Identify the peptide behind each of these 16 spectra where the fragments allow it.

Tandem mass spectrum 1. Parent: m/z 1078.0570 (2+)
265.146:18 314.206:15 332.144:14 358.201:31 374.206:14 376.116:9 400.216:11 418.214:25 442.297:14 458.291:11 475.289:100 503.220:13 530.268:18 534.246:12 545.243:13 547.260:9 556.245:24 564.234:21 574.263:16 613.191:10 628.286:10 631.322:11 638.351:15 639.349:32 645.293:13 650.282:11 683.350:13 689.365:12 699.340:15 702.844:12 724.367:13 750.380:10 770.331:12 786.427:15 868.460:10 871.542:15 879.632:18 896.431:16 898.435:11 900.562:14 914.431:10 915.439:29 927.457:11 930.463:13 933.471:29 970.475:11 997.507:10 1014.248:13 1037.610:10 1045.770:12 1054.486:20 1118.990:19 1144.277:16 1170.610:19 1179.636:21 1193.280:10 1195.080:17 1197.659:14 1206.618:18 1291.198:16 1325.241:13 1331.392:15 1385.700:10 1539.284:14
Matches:
1) SWQTAASTVSASNLIYPIFV, probability 0.90
PTMs: none
Error: -0.1 ppm
Explained intensity: 21%
Species: Mus musculus
Fragment annotation: 475.289 [y4]; 638.351 [y5]; 503.220 [b4]; 574.263 [b5]; 645.293 [b6]; 1206.618 [y11-NH3]; 556.245 [b5-H2O]; 914.431 [b9-H2O]; 374.206 [internal-IYP]

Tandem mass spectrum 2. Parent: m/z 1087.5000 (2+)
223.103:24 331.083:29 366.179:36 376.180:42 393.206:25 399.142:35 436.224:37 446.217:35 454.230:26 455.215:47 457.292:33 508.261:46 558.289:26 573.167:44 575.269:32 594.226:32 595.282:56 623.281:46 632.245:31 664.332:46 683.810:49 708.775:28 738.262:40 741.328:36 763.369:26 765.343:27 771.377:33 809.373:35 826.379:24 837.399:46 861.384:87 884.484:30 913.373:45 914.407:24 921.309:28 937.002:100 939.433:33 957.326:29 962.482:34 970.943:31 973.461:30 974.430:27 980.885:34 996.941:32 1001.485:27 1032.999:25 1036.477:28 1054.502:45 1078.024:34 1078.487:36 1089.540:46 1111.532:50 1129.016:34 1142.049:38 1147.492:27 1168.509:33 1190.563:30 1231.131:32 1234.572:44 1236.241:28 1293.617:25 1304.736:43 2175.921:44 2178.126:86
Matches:
1) SYIATQGC[Carbamidomethyl]LQNTVN[Deamidated]DFWR, probability 0.35
Fragment annotation: 508.261 [y3]; 623.281 [y4]; 837.399 [y6]; 1293.617 [y10]; 664.332 [b6]; 861.384 [y14-H2O²⁺]; 1078.487 [precursor-H2O²⁺]

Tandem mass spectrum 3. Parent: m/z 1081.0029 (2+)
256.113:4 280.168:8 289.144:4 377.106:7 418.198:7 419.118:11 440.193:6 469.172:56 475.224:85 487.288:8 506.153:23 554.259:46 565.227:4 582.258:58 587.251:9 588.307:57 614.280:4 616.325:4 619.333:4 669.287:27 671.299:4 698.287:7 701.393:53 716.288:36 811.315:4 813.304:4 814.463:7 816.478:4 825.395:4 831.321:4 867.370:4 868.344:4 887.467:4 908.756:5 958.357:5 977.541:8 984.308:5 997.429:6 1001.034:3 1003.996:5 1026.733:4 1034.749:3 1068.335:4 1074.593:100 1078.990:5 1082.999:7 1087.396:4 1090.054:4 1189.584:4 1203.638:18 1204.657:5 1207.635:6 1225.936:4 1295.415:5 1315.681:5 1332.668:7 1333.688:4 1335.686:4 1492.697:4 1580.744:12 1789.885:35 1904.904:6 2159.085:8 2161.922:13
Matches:
1) C[Pyro-carbamidomethyl]IDPISC[Carbamidomethyl]EEPYLLIGENR, probability 0.75
Fragment annotation: 418.198 [y3]; 475.224 [y4]; 588.307 [y5]; 701.393 [y6]; 814.463 [y7]; 977.541 [y8]; 1074.593 [y9]; 1203.638 [y10]; 1332.668 [y11]; 1492.697 [y12]; 1789.885 [y15]; 1904.904 [y16]; 469.172 [b4]; 582.258 [b5]; 669.287 [b6]; 958.357 [b8]; 1087.396 [b9]; 811.315 [b7-H2O]; 554.259 [a5]; 419.118 [internal-C[Carbamidomethyl]EE]; 487.288 [internal-PYLL]; 506.153 [internal-SC[Carbamidomethyl]EE]; 587.251 [internal-PISC[Carbamidomethyl]E]; 716.288 [internal-PISC[Carbamidomethyl]EE]

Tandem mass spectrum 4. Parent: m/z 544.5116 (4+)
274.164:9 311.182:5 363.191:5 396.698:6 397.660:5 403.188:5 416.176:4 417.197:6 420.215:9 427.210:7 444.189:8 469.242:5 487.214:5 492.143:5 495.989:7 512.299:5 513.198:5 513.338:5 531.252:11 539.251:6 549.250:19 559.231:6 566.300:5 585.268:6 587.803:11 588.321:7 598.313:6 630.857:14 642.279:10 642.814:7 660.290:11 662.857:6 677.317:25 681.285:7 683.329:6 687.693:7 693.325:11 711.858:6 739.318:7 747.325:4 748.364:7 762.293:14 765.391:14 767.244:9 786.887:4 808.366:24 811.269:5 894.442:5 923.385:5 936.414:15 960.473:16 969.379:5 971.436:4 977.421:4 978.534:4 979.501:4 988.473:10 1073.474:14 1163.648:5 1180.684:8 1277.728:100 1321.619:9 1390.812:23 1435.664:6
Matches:
1) IM[Oxidation]QDKDQLIHQMQEGTSR at M+1, probability 0.85
PTMs: oxidation on M2
Explained intensity: 31%
Species: Mus musculus
Fragment annotation: 363.191 [y3]; 420.215 [y4]; 549.250 [y5]; 677.317 [y6]; 808.366 [y7]; 936.414 [y8]; 1073.474 [y9]; 747.325 [b6]; 988.473 [b8]; 403.188 [y4-NH3]; 531.252 [y5-H2O]; 660.290 [y6-NH3]; 585.268 [y10-NH3²⁺]; 683.329 [b6-CH4SO]; 971.436 [b8-NH3]; 960.473 [a8]; 416.176 [internal-QEGT]; 487.214 [internal-QDKD]

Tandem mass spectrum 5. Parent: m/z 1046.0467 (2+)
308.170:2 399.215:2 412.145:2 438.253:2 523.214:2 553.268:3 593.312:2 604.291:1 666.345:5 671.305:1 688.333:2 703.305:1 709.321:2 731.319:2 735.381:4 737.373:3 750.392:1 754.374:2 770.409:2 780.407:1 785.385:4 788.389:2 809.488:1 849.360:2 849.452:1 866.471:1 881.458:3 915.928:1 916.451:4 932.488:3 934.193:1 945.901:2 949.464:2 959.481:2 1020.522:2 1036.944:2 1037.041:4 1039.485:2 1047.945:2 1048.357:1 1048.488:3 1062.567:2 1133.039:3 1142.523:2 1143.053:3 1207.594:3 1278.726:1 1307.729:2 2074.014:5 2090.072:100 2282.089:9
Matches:
1) NLTHSLSLPWRPNTYYK at M+1, probability 0.90
PTMs: none
Explained intensity: 61%
Species: Mus musculus
Fragment annotation: 688.333 [y5]; 785.385 [y6]; 881.458 [y14²⁺]; 553.268 [b5]; 666.345 [b6]; 866.471 [b8]; 671.305 [y5-NH3]; 1207.594 [y9-NH3]; 604.291 [y9-NH3²⁺]; 735.381 [b7-H2O]; 849.452 [b8-NH3]; 750.392 [b13-NH3²⁺]; 1037.041 [precursor-NH3²⁺]; 2090.072 [precursor]

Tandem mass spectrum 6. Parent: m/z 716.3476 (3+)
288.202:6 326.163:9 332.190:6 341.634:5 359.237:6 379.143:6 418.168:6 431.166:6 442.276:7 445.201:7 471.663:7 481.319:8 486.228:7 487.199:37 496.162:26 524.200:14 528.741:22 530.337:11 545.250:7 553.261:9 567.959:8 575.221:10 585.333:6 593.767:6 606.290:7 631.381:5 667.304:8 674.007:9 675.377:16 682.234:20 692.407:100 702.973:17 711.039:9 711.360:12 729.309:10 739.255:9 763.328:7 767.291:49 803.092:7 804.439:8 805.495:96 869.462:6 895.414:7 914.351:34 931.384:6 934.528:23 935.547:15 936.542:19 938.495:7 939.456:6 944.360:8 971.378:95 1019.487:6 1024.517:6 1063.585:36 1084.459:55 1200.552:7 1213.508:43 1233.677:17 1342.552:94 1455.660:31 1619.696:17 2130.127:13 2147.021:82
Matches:
1) M[Oxidation]E[Dehydrated]QHWGFGLEELYGLALR, probability 0.70
2) ME[Dehydrated]QH[Oxidation]WGFGLEELYGLALR, probability 0.10
Too few site-determining ions to place the modification firmly.
Species: Mus musculus
Fragment annotation (top candidate): 288.202 [y2]; 359.237 [y3]; 692.407 [y6]; 805.495 [y7]; 934.528 [y8]; 1063.585 [y9]; 1233.677 [y11]; 524.200 [b4]; 767.291 [b6]; 914.351 [b7]; 971.378 [b8]; 1084.459 [b9]; 1213.508 [b10]; 1342.552 [b11]; 1455.660 [b12]; 675.377 [y6-NH3]; 2147.021 [precursor]

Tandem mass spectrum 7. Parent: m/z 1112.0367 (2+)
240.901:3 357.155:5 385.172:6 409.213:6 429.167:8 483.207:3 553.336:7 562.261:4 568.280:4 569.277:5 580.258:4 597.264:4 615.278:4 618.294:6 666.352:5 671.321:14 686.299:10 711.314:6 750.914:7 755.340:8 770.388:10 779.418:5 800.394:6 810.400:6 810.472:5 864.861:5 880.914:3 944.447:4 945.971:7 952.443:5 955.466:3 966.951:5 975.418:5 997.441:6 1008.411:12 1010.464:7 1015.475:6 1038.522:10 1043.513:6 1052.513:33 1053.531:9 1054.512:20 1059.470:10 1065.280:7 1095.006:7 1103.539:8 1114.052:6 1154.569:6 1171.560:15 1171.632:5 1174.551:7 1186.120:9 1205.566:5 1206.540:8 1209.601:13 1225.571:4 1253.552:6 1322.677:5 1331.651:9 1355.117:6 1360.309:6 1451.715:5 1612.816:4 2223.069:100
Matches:
1) ASASGSGPASELGVPGQVDFYAR, probability 0.85
PTMs: none
Error: -0.7 ppm
Explained intensity: 43%
Species: Mus musculus
Fragment annotation: 409.213 [y3]; 671.321 [y5]; 770.388 [y6]; 955.466 [y8]; 1052.513 [y9]; 615.278 [b8]; 686.299 [b9]; 1015.475 [b12]; 1171.560 [b14]; 597.264 [b8-H2O]; 755.340 [b10-H2O]; 997.441 [b12-H2O]; 1103.539 [precursor-NH3²⁺]; 2223.069 [precursor]; 385.172 [internal-PASE]

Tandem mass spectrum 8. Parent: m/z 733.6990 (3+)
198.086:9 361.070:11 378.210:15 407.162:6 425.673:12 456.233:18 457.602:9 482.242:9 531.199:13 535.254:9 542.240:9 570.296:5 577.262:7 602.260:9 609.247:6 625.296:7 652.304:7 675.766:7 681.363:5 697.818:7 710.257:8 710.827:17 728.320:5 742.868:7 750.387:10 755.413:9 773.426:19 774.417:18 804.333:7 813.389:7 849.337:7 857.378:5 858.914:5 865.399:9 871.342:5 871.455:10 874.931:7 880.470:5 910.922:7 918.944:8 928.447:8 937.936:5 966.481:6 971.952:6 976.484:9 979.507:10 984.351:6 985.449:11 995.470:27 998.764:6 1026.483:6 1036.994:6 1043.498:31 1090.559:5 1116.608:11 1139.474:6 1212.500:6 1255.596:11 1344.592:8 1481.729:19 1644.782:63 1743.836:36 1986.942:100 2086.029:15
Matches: unidentified

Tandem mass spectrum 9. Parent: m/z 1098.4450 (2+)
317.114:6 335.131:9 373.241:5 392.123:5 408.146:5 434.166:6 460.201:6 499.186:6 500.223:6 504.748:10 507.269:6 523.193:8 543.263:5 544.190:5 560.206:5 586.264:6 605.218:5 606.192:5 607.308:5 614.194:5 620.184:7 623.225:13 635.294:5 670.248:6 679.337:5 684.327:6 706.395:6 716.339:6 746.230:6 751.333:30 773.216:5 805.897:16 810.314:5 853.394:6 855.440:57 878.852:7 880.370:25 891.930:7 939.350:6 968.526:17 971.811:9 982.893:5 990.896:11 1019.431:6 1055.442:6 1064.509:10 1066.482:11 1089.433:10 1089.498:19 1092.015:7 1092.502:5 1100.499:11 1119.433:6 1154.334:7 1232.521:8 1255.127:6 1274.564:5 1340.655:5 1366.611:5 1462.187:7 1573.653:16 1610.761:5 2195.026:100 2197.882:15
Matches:
1) NTYEDPC[Carbamidomethyl]SYSVEN[Deamidated]ENFAR, probability 0.75
2) NTYEDPC[Carbamidomethyl]SYSVENEN[Deamidated]FAR, probability 0.10
Too few site-determining ions to place the modification firmly.
Species: Mus musculus
Fragment annotation (top candidate): 507.269 [y4]; 751.333 [y6]; 880.370 [y7]; 1066.482 [y9]; 1573.653 [y13]; 990.896 [y16²⁺]; 623.225 [b5]; 605.218 [b5-H2O]; 606.192 [b5-NH3]; 1089.433 [precursor-H2O²⁺]

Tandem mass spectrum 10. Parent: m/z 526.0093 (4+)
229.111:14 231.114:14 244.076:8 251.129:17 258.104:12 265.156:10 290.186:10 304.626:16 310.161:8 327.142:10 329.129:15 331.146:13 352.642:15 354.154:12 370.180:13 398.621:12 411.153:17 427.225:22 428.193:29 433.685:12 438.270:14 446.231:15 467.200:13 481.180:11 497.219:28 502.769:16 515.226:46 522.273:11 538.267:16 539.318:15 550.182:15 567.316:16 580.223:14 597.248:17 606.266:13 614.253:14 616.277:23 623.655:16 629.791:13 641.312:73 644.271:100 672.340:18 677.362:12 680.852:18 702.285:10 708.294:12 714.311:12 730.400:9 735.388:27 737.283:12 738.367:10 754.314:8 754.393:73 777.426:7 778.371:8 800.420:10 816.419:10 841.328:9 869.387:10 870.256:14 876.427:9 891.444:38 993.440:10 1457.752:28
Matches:
1) M[Oxidation]NLAS[Dehydrated]EPQEVLHIGSAHNR, probability 0.20
2) M[Oxidation]NLASE[Dehydrated]PQEVLHIGSAHNR, probability 0.10
Too few site-determining ions to place the modification firmly.
Fragment annotation (top candidate): 641.312 [y6]; 754.393 [y7]; 891.444 [y8]; 446.231 [y8²⁺]; 502.769 [y9²⁺]; 680.852 [y12²⁺]; 1457.752 [y13]; 515.226 [b5]; 644.271 [b6]; 869.387 [b8]; 672.340 [y12-NH3²⁺]; 244.076 [b2-H2O]; 428.193 [b4-H2O]; 497.219 [b5-H2O]; 616.277 [a6]; 567.316 [internal-PQEVL]

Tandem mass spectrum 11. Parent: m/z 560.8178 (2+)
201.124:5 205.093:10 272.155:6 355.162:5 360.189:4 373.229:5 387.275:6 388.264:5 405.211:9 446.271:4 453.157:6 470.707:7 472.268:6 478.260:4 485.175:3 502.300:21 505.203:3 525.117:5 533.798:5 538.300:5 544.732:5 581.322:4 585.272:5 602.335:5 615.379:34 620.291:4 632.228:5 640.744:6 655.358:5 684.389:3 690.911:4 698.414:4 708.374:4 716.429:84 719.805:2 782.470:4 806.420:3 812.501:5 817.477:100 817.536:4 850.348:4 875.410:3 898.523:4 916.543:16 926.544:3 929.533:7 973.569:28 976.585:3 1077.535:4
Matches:
1) FGVTTLDIVR, probability 0.99
PTMs: none
Error: -6.9 ppm
Explained intensity: 64%
Species: Mus musculus
Fragment annotation: 387.275 [y3]; 502.300 [y4]; 615.379 [y5]; 716.429 [y6]; 817.477 [y7]; 916.543 [y8]; 973.569 [y9]; 405.211 [b4]; 698.414 [y6-H2O]; 898.523 [y8-H2O]; 201.124 [internal-VT]

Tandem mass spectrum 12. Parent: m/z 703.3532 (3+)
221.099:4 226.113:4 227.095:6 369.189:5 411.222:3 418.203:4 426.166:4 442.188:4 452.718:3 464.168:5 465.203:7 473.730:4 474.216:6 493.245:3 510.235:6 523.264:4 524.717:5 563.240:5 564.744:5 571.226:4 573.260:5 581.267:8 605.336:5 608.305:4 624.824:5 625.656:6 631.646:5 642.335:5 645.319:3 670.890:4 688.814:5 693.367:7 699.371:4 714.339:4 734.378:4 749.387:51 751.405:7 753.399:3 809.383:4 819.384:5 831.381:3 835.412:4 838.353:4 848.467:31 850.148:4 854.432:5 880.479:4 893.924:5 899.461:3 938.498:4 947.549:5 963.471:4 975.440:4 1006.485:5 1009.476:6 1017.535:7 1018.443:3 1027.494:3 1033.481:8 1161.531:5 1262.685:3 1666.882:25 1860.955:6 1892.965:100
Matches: not identified

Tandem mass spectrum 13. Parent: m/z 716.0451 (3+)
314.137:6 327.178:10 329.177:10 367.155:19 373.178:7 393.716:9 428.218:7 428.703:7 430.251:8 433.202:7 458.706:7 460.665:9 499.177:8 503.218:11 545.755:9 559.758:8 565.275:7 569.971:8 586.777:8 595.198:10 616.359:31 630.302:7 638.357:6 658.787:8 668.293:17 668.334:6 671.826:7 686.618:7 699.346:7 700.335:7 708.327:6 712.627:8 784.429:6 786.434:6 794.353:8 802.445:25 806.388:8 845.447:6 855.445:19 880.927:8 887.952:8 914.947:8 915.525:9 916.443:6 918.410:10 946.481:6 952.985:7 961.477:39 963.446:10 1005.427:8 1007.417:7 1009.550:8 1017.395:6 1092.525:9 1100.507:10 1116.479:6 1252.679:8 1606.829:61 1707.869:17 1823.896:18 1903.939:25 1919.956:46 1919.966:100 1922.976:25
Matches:
1) ILPDTPQEPFALWEILNK with a sodium ion in place of a proton (+21.982 Da) (unlocalised), probability 0.40
Fragment annotation: 616.359 [y5]; 802.445 [y6]; 915.525 [y7]; 1606.829 [y13]; 1707.869 [y14]; 1919.956 [y16]; 916.443 [b8]; 784.429 [y6-H2O]; 845.447 [y14-H2O²⁺]; 314.137 [internal-PDT]

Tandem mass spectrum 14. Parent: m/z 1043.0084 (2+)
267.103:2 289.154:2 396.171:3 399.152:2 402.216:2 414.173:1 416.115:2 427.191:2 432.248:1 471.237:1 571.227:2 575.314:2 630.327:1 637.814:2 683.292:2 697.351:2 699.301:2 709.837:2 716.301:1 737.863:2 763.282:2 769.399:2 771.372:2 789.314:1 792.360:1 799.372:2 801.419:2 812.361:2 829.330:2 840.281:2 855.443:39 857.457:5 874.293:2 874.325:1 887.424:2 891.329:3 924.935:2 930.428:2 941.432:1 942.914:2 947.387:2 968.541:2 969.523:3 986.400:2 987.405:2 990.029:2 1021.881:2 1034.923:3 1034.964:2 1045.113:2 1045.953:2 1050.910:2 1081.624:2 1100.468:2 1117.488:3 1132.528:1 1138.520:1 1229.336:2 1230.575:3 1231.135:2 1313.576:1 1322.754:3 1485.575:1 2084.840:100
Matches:
1) TNDANSC[Carbamidomethyl]QIIIPQNQVNR, probability 0.75
Fragment annotation: 630.327 [y5]; 855.443 [y7]; 968.541 [y8]; 1081.624 [y9]; 1322.754 [y11]; 763.282 [b7]; 891.329 [b8]; 1117.488 [b10]; 1230.575 [b11]; 874.293 [b8-NH3]; 986.400 [b9-H2O]; 1100.468 [b10-NH3]

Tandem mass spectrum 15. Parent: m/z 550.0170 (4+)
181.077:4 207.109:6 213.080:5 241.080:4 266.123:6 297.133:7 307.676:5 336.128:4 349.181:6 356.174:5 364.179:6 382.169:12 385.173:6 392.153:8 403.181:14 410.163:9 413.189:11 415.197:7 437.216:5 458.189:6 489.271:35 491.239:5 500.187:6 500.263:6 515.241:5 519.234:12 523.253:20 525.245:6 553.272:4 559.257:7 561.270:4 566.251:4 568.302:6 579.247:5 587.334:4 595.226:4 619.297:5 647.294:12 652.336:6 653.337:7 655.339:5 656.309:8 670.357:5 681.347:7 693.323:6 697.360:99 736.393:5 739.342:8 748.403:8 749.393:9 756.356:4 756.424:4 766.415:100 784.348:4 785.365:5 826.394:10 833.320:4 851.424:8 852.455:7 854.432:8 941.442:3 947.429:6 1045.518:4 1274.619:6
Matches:
1) SFFHQHYLGGQEPT[Dehydrated]PSNIR, probability 0.35
Fragment annotation: 489.271 [y4]; 766.415 [y7]; 382.169 [b3]; 519.234 [b4]; 647.294 [b5]; 784.348 [b6]; 947.429 [b7]; 559.257 [b9²⁺]; 652.336 [y6-NH3]; 748.403 [y7-H2O]; 749.393 [y7-NH3]; 579.247 [b10-NH3²⁺]; 207.109 [a2]; 491.239 [a4]; 619.297 [a5]; 756.356 [a6]; 403.181 [internal-HQH]; 413.189 [internal-FHQ]

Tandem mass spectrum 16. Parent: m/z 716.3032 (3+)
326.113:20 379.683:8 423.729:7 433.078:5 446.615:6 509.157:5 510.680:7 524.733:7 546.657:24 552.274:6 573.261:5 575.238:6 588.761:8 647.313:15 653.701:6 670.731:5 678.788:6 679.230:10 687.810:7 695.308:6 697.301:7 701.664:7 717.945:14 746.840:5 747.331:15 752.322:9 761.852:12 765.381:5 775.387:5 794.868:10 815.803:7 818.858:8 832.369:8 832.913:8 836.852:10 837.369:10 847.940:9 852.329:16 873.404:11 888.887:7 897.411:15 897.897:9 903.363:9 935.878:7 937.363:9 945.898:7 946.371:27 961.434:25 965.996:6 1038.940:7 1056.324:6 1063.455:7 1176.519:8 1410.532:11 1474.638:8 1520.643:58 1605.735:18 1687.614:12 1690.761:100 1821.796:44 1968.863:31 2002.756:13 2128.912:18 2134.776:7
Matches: unassigned

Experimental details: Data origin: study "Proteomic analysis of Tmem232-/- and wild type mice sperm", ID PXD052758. The sample was obtained from Mus musculus. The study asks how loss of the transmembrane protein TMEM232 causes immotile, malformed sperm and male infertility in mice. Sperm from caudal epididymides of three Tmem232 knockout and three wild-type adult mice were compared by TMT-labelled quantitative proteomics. Enzymatic digestion was performed using trypsin. Instrument of acquisition: timsTOF Pro. Peaks come from MaxQuant's processed lists, in which most multiply charged fragments are given as 1+.